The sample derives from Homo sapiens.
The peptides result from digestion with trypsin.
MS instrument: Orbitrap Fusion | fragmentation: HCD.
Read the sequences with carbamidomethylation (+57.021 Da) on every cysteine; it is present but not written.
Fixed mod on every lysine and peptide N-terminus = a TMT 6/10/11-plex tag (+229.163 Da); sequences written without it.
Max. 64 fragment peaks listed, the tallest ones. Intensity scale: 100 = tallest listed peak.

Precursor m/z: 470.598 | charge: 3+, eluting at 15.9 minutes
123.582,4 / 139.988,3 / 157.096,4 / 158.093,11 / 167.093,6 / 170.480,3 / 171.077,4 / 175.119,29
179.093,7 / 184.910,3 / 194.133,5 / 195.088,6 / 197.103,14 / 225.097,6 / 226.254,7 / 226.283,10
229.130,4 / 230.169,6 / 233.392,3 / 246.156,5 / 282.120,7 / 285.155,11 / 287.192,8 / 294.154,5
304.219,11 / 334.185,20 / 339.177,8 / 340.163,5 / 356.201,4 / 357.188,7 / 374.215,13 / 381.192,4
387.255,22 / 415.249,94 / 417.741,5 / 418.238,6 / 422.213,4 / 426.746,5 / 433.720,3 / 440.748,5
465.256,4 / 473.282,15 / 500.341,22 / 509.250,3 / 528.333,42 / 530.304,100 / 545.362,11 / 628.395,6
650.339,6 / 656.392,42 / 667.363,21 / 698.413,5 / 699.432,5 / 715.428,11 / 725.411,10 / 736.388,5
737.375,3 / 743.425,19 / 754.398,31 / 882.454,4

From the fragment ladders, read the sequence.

The neutral mass is 1408.772 Da for the 3+ precursor at m/z 470.598.

y fragments, read from the C-terminus, starting with one water and one proton (19.018):
y1 175.119: +156.101 = R
y2 246.156: +71.037 = A
y3 374.215: +128.059 = Q
y4 473.282: +99.067 = V
y5 530.304: +57.022 = G
y6 667.363: +137.059 = H
y7 754.398: +87.035 = S
y8 882.454: +128.056 = Q
Remainder from the last y ion to MH+: 527.33 = a gap that this step does not resolve

b series, read from the N-terminus, beginning at a proton (1.007):
b1 287.192: +286.185 = G with the terminal +229.16
b2 415.249: +128.057 = Q
b3 528.333: +113.084 = L/I
b4 656.392: +128.059 = Q
b5 743.425: +87.033 = S

The match is the peptide GQLQSHGVQAR. Its calculated mass is 1408.774 Da. The masses do not tell L from I, so that choice is not read from the ladders.

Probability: 99%
Labelled peaks:
123.582	y2^2
157.096	int(GV)
158.093	y1-NH3
167.093	int(HG-CO)
175.119	y1
195.088	int(HG)
197.103	int(SH-CO)
225.097	int(SH)
229.130	y2-NH3
230.169	cleaved tag
246.156	y2
282.120	int(SHG)
285.155	int(GVQ)
287.192	b1
294.154	int(HGV)
334.185	y6^2
357.188	y3-NH3
374.215	y3
387.255	a2
415.249	b2
422.213	int(HGVQ)
440.748	b6^2
473.282	y4
500.341	a3
528.333	b3
530.304	y5
628.395	a4
650.339	y6-NH3
656.392	b4
667.363	y6
715.428	a5
725.411	b5-H2O
736.388	y7-H2O
737.375	y7-NH3
743.425	b5
754.398	y7
882.454	y8